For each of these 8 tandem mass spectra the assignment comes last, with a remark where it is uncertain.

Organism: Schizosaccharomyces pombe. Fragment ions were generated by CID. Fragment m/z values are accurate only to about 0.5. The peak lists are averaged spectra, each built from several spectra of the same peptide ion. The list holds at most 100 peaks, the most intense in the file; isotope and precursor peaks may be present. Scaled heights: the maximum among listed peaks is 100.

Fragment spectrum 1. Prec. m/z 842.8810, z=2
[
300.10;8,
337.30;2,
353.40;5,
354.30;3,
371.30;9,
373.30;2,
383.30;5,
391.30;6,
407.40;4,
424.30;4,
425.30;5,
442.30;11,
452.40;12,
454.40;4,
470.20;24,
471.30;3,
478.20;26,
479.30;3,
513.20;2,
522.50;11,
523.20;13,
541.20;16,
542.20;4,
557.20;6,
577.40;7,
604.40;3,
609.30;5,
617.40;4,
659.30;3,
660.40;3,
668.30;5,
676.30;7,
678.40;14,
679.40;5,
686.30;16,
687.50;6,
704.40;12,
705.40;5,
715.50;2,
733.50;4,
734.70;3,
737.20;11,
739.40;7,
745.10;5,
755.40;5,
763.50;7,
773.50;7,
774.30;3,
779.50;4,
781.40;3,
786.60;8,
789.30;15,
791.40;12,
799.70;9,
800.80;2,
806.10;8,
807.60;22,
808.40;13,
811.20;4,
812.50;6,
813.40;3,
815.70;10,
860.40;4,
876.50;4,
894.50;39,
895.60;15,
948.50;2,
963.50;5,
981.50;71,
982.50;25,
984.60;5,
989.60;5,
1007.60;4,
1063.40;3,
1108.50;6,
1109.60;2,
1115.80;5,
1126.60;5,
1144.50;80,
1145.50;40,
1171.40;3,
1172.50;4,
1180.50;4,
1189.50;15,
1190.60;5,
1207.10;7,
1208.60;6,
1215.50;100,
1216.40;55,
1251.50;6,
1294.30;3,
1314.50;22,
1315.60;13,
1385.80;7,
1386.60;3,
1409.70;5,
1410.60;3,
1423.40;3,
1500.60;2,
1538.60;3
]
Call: SPDAVAYSSETVSDEK (firm, 99%)
Modified residues: none; Calculated monoisotopic mass: 1683.7475 Da; Bonds covered: 15 of 15; Protein match: CRAL-TRIO domain-containing protein C23B6.04c (SPCC23B6.04c, Q9UU99); Taxon: Schizosaccharomyces pombe
Peaks accounted for: 300.10 -> b3, 371.30 -> b4, 391.30 -> y3, 442.30 -> a5, 452.40 -> b5-H2O, 470.20 -> b5, 471.30 -> b5 M+1, 478.20 -> y4, 479.30 -> y4 M+1, 513.20 -> a6, 523.20 -> b6-H2O, 541.20 -> b6, 542.20 -> b6 M+1, 577.40 -> y5, 676.30 -> a7, 678.40 -> y6, 679.40 -> y6 M+1, 686.30 -> b7-H2O, 704.40 -> b7, 705.40 -> b7 M+1, 773.50 -> b8-H2O, 789.30 -> y7-H2O, 791.40 -> b8, 799.70 -> y15²⁺, 807.60 -> y7, 808.40 -> y7 M+1, 860.40 -> b9-H2O, 876.50 -> y8-H2O, 894.50 -> y8, 895.60 -> y8 M+1, 963.50 -> y9-H2O, 981.50 -> y9, 982.50 -> y9 M+1, 1007.60 -> b10, 1108.50 -> b11, 1109.60 -> b11 M+1, 1126.60 -> y10-H2O, 1144.50 -> y10, 1145.50 -> y10 M+1, 1189.50 -> b12-H2O, 1190.60 -> b12-H2O M+1, 1215.50 -> y11, 1216.40 -> y11 M+1, 1314.50 -> y12, 1315.60 -> y12 M+1, 1385.80 -> y13, 1409.70 -> b14, 1410.60 -> b14 M+1, 1500.60 -> y14, 1538.60 -> b15

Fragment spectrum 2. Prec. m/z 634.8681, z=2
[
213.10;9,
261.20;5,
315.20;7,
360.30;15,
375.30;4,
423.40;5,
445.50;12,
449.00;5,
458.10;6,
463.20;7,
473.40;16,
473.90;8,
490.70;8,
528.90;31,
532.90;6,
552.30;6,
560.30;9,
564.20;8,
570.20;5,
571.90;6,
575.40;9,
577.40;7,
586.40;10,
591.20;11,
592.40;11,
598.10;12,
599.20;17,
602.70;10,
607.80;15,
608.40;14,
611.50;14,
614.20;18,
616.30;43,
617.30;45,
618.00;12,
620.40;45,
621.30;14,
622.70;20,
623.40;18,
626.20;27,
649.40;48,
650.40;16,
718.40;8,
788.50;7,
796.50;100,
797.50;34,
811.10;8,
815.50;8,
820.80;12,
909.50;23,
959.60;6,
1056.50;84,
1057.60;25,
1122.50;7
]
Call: LVFLFPELYK (firm, 99%)
Modified residues: none; Calculated monoisotopic mass: 1267.7216 Da; Bonds covered: 7 of 9; Protein match: Phospholipid-transporting ATPase neo1 (neo1, Q10309); Taxon: Schizosaccharomyces pombe
Peaks accounted for: 213.10 -> b2, 360.30 -> b3, 423.40 -> y3, 473.40 -> b4, 528.90 -> y8²⁺, 552.30 -> y4, 620.40 -> b5, 621.30 -> b5 M+1, 626.20 -> p-H2O²⁺, 649.40 -> y5, 650.40 -> y5 M+1, 796.50 -> y6, 797.50 -> y6 M+1, 909.50 -> y7, 959.60 -> b8, 1056.50 -> y8, 1057.60 -> y8 M+1

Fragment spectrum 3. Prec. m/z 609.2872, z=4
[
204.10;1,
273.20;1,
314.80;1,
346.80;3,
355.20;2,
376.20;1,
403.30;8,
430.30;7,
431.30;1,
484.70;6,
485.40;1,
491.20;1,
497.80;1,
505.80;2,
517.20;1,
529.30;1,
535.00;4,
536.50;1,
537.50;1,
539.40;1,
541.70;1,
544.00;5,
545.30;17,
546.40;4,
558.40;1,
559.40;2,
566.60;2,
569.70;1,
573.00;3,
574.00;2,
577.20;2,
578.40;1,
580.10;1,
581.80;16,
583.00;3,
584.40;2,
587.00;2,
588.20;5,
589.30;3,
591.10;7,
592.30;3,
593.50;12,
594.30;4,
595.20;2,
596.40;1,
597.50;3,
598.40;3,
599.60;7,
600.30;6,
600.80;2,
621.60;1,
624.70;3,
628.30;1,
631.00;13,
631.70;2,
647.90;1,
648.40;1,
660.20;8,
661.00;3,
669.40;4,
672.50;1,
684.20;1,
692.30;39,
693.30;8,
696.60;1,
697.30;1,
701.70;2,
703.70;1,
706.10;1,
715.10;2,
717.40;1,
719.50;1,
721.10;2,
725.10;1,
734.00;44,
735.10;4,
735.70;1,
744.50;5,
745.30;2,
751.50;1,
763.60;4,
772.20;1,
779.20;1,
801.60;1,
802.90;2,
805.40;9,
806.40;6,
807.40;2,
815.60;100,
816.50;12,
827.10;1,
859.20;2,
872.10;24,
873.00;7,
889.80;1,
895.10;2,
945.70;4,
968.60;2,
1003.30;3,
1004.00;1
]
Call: KDDYLVDHSVFFYLM(+15.99)DPEGK (firm, 99%)
Modified residues: oxidation on M15; Calculated monoisotopic mass: 2433.1199 Da; Bonds covered: 6 of 19; Protein match: Protein sco1 (sco1, O42899); Taxon: Schizosaccharomyces pombe
Peaks accounted for: 346.80 -> y6²⁺, 403.30 -> y7²⁺, 430.30 -> y4, 431.30 -> y4 M+1, 545.30 -> y5, 546.40 -> y5 M+1, 581.80 -> b14³⁺, 587.00 -> b10²⁺, 631.00 -> b15³⁺, 692.30 -> y6, 693.30 -> y6 M+1, 734.00 -> b12²⁺, 805.40 -> y7, 815.60 -> b13²⁺, 872.10 -> b14²⁺, 945.70 -> b15²⁺

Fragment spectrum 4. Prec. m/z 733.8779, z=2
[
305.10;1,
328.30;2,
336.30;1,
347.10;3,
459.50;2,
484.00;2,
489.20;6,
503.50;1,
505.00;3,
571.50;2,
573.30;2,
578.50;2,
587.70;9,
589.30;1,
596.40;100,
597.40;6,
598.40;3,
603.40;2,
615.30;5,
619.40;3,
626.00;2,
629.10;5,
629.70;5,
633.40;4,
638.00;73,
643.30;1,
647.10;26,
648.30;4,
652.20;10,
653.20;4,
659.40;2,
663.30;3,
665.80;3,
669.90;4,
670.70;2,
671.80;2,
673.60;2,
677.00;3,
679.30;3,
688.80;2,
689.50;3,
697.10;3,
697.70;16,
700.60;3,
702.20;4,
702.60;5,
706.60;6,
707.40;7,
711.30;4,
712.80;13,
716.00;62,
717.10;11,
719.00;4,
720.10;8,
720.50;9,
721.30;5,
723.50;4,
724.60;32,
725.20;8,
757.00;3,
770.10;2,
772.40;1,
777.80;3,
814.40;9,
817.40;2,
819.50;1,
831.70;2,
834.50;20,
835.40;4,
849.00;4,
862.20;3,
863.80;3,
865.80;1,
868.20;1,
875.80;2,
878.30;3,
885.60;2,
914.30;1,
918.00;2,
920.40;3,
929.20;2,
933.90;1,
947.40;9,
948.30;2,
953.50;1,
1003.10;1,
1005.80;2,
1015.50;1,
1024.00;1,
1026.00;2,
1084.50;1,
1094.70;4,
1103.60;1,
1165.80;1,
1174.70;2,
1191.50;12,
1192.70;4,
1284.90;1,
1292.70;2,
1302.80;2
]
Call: SSTPFLNTNSASLK (firm, 99%)
Modified residues: none; Calculated monoisotopic mass: 1465.7413 Da; Bonds covered: 7 of 13; Protein match: ADP-ribosylation factor guanine nucleotide-exchange factor sec72 (sec72, Q9P7V5); Taxon: Schizosaccharomyces pombe
Peaks accounted for: 347.10 -> y3, 587.70 -> y11-H2O²⁺ or y11-NH3²⁺, 596.40 -> y11²⁺, 615.30 -> b6-H2O, 619.40 -> y6, 633.40 -> b6, 638.00 -> y12-H2O²⁺, 647.10 -> y12²⁺, 702.20 -> y7-H2O, 720.50 -> y7, 724.60 -> p-H2O²⁺, 817.40 -> y8-NH3, 834.50 -> y8, 835.40 -> y8 M+1, 947.40 -> y9, 948.30 -> y9 M+1, 1191.50 -> y11, 1192.70 -> y11 M+1

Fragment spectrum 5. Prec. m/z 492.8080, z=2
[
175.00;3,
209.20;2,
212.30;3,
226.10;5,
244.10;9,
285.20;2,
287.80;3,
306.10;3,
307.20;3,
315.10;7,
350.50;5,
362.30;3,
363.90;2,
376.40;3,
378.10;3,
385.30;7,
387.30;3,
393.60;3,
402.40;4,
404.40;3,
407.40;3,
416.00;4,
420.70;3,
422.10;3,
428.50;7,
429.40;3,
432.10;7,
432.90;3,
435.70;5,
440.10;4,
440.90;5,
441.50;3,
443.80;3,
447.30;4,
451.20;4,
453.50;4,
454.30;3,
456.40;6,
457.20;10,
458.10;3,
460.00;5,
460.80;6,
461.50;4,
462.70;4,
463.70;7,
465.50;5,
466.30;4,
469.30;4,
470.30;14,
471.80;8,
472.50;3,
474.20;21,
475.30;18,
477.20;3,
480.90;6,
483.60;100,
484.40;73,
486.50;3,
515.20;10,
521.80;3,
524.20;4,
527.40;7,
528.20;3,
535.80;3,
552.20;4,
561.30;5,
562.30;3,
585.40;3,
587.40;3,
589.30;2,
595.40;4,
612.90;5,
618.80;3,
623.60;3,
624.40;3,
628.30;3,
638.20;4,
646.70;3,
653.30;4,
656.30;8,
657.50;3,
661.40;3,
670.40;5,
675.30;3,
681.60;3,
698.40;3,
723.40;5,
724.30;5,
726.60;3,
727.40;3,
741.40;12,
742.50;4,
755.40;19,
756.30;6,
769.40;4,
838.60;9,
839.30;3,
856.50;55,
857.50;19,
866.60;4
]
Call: KTVEVIAPK (firm, 99%)
Modified residues: none; Calculated monoisotopic mass: 983.6015 Da; Bonds covered: 7 of 8; Protein match: Heat shock protein 70 homolog C57A7.12 (SPAC57A7.12, P87142); Taxon: Schizosaccharomyces pombe
Peaks accounted for: 244.10 -> y2, 315.10 -> y3, 483.60 -> p-H2O²⁺, 527.40 -> y5, 656.30 -> y6, 670.40 -> b6, 723.40 -> b7-H2O, 741.40 -> b7, 742.50 -> b7 M+1, 755.40 -> y7, 756.30 -> y7 M+1, 838.60 -> b8, 856.50 -> y8, 857.50 -> y8 M+1

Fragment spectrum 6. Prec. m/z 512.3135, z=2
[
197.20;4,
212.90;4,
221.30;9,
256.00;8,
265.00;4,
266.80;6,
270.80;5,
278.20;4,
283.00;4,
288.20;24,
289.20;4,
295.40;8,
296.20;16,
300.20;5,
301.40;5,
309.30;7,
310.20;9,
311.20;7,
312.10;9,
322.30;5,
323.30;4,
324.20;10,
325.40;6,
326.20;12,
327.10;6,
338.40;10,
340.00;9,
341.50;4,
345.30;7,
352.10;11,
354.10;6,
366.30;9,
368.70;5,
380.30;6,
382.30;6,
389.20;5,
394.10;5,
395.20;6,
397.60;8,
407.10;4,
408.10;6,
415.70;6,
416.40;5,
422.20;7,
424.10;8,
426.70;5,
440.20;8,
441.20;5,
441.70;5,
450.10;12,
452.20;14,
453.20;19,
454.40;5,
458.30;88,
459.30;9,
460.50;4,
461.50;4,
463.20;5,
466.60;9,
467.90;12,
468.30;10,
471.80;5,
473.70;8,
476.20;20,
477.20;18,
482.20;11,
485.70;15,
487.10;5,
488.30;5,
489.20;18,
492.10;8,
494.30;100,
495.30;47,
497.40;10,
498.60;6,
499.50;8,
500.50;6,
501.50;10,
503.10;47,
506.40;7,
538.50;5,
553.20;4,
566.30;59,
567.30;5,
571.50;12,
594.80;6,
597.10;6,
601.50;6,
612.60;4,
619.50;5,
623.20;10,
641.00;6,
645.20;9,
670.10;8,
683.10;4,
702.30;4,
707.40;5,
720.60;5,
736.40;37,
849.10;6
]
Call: Q(-17.03)DILIGLLR (good, 95%)
Modified residues: cyclisation to pyroglutamate on Q1; Calculated monoisotopic mass: 1022.6124 Da; Bonds covered: 5 of 8; Protein match: Elongator complex protein 3 (elp3, O14023); Taxon: Schizosaccharomyces pombe
Peaks accounted for: 288.20 -> y2, 312.10 -> a3, 340.00 -> b3, 453.20 -> b4, 454.40 -> b4 M+1, 458.30 -> y4, 459.30 -> y4 M+1, 503.10 -> p-H2O²⁺, 566.30 -> b5, 567.30 -> b5 M+1, 571.50 -> y5, 623.20 -> b6, 736.40 -> b7

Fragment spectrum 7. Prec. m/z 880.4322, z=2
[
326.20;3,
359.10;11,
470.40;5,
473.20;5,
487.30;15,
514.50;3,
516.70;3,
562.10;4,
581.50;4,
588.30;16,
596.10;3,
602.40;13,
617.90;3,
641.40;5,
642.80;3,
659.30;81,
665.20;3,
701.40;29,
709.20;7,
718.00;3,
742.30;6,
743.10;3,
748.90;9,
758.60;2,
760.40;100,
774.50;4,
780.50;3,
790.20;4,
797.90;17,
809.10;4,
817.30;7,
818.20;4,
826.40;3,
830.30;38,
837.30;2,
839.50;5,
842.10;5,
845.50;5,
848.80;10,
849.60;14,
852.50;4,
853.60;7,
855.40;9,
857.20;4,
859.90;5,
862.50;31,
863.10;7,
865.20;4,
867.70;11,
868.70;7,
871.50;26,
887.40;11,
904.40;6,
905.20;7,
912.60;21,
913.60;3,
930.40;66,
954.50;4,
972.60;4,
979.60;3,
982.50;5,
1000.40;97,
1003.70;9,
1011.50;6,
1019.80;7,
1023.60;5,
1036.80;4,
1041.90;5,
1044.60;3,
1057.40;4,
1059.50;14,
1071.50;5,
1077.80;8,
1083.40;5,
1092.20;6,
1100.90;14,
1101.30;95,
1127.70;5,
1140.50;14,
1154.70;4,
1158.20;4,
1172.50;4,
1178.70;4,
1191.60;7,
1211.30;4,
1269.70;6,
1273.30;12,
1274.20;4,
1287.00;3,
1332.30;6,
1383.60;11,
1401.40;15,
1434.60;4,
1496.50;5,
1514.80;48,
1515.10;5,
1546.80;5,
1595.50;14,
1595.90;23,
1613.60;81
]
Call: MSLNVDIGLGTYDFSK (tentative, 60%); MSLNVDIGGLTYDFSK (speculative, 15%)
Peaks accounted for (best match): 659.30 -> y5, 742.30 -> y6-H2O, 760.40 -> y6, 817.30 -> y7, 818.20 -> y7 M+1, 830.30 -> b8, 871.50 -> p-H2O²⁺, 930.40 -> y8, 982.50 -> b10-H2O, 1000.40 -> b10, 1101.30 -> b11, 1595.50 -> b15-H2O, 1613.60 -> b15

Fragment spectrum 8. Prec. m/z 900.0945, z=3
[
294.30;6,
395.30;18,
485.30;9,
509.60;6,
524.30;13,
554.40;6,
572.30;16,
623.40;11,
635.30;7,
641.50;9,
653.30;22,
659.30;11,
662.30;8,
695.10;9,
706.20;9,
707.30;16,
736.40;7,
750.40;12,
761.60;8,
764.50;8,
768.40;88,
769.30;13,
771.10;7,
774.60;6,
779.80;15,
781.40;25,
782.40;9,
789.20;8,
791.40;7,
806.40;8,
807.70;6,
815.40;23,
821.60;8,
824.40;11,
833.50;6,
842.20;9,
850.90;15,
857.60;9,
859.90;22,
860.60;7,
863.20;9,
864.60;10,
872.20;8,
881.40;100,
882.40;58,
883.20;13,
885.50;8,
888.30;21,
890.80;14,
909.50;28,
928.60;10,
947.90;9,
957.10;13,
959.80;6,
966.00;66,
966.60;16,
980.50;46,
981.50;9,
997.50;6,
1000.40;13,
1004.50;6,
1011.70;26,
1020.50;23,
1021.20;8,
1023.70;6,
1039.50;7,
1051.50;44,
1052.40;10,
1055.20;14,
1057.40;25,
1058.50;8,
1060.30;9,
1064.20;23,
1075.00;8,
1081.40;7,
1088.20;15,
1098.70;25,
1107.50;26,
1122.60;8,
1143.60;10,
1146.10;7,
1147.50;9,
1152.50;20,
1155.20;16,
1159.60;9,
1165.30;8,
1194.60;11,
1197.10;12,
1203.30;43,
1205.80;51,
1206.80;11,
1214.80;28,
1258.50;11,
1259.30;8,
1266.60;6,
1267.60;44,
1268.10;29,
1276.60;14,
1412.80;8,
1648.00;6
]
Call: NGVTLSSPTAEGGSSSGSAAVIDEETFK (firm, 99%)
Modified residues: none; Calculated monoisotopic mass: 2697.2617 Da; Bonds covered: 19 of 27; Protein match: Fatty acid synthase subunit alpha (fas2, Q10289); Taxon: Schizosaccharomyces pombe
Peaks accounted for: 294.30 -> y2, 395.30 -> y3, 485.30 -> b5, 524.30 -> y4, 554.40 -> b6-H2O, 572.30 -> b6, 635.30 -> y5-H2O, 653.30 -> y5, 659.30 -> b7, 736.40 -> b17-H2O²⁺, 764.50 -> y15²⁺, 768.40 -> y6, 769.30 -> y6 M+1, 779.80 -> b18-H2O²⁺, 815.40 -> b19-H2O²⁺, 821.60 -> y17²⁺, 824.40 -> b19²⁺, 850.90 -> b20-H2O²⁺, 859.90 -> b20²⁺, 881.40 -> y7, 882.40 -> y7 M+1, 909.50 -> b21²⁺, 928.60 -> b10, 957.10 -> b22-H2O²⁺, 966.00 -> b22²⁺, 980.50 -> y8, 981.50 -> y8 M+1, 1020.50 -> y21²⁺, 1023.70 -> b23²⁺, 1039.50 -> b11-H2O, 1051.50 -> y9, 1052.40 -> y9 M+1, 1057.40 -> b11, 1058.50 -> b11 M+1, 1064.20 -> y22²⁺, 1088.20 -> b24²⁺, 1107.50 -> y23²⁺, 1122.60 -> y10, 1143.60 -> a13 or b25-H2O²⁺, 1152.50 -> b25²⁺, 1155.20 -> y24-H2O²⁺, 1203.30 -> b26²⁺, 1205.80 -> y25-H2O²⁺, 1214.80 -> y25²⁺, 1258.50 -> b14, 1259.30 -> b14 M+1, 1266.60 -> y12, 1267.60 -> b27-H2O²⁺, 1276.60 -> b27²⁺